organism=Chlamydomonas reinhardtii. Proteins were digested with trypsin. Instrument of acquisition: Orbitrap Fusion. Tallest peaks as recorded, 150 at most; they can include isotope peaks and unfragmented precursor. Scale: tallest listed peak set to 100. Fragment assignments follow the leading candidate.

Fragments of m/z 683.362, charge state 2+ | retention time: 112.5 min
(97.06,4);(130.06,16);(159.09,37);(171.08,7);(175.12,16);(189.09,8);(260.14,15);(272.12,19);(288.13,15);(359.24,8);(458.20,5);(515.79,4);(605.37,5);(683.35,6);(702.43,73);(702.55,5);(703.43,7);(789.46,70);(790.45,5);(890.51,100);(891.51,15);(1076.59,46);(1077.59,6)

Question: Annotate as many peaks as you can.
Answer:
890.51,y8
702.43,y6
789.46,y7
1076.59,y9
159.09,Imm-W
272.12,b3-H2O
175.12,y1
891.51,y8 13C
288.13,internal TW
260.14,internal TW-CO
359.24,y3
189.09,b2
703.43,y6 13C
171.08,b2-H2O
1077.59,y9 13C
458.20,b4-H2O
605.37,y5

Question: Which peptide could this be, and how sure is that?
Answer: TSTWTSPFVALR
Confidence: 0.99
Competing matches: none found

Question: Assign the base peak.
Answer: What appears at m/z 890.51 is y8, namely the last 8 residues (TSPFVALR), charge 1+.

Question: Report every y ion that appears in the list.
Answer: y1, y3, y5, y6, y7, y8 and y9.

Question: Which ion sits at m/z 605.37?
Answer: Ion: y5. m/z: 605.37. Corresponds to the last 5 residues (FVALR), charge 1+.

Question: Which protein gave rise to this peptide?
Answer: Peptidase M11 gametolysin domain-containing protein (CHLRE_09g393700v5, A8IZV1), residues 582 to 593; it is shared, with other genes numbering 1.